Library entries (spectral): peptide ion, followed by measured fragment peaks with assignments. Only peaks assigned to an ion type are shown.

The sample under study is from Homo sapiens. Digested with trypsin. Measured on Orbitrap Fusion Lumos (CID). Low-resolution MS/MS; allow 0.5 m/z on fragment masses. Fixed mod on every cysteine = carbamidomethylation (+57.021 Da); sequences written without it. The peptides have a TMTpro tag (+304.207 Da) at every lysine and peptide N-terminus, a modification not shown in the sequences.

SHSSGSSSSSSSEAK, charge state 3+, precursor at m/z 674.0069
451.2; 53 [y1]
452.2; 14 [y1+i]
467.7; 9 [b7^2]
522.3; 83 [y2]
523.4; 17 [y2+i]
529.3; 7 [b2]
545.8; 17 [b9-H2O^2]
554.9; 15 [b9^2]
598.3; 14 [b3-H2O or b10^2]
616.2; 6 [b3]
641.7; 28 [b11^2]
651.3; 33 [y3]
738.3; 33 [y4]
739.4; 12 [y4+i]
740.9; 52 [b13-H2O^2]
749.7; 65 [b13^2]
785.7; 100 [b14^2]
825.4; 21 [y5]
912.4; 11 [y6]
Confidence: 99%